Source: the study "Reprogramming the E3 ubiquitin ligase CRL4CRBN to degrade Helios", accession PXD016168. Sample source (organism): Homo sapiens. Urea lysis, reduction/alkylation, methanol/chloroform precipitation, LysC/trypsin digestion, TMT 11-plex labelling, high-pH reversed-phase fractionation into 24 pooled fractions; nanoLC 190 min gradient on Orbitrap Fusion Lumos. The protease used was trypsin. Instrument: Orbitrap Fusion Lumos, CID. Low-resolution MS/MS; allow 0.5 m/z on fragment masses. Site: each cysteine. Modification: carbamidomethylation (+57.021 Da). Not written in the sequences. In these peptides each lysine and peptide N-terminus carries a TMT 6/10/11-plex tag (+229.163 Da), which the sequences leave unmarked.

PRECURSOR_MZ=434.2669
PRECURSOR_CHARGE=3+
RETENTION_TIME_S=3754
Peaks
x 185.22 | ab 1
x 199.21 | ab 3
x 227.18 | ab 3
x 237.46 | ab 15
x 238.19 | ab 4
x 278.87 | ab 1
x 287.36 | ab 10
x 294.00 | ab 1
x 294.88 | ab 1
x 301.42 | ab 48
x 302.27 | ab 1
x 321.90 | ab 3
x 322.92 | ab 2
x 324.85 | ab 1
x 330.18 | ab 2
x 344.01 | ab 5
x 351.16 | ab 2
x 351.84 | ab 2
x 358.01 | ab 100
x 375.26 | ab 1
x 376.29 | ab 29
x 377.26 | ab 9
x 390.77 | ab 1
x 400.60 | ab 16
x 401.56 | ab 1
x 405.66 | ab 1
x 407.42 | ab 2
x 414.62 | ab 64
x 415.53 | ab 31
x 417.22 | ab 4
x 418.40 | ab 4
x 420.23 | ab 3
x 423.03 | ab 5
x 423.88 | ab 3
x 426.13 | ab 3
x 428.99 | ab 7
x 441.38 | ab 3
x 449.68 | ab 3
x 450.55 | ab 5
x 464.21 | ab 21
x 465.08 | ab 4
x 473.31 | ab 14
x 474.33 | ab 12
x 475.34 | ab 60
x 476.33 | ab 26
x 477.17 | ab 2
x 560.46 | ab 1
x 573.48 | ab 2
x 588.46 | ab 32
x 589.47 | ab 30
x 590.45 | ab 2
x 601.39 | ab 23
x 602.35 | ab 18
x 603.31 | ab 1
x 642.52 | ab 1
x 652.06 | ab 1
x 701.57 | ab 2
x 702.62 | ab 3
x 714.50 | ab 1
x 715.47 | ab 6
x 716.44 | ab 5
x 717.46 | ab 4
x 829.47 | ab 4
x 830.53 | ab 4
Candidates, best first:
- LENEIPK (very weak)
- DQLLPEK (very weak)
- ILEENPK (very weak)
More than one sequence is compatible with the scan.
Assignments (best match):
* 237.46 = y2++
* 358.01 = b4++ or y4++
* 376.29 = y1
* 377.26 = y1 M+1
* 414.62 = b5++
* 473.31 = y2
* 829.47 = y5